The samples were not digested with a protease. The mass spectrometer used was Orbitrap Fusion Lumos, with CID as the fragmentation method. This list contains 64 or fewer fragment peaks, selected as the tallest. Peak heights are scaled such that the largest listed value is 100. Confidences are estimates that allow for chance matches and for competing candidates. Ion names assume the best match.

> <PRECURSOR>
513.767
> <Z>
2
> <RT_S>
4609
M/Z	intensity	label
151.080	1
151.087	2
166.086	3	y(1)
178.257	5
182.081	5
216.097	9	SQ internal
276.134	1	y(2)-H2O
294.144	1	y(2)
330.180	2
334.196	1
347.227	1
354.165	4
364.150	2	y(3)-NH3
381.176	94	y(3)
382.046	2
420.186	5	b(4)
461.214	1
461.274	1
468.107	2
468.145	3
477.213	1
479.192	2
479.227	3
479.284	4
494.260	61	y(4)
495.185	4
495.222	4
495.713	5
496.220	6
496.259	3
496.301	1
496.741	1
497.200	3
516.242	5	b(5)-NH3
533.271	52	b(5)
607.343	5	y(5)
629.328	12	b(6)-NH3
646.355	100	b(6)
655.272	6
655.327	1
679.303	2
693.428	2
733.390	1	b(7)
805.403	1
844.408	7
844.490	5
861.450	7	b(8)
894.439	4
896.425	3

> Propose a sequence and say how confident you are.
AYANIISQF 99%

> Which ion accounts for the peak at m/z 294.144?
The ion observed at m/z 294.144 is y(2). It represents the last 2 residues (QF), charge 1+.

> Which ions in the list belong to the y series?
y1, y2, y3, y4 and y5.

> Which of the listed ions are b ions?
b4, b5, b6, b7 and b8.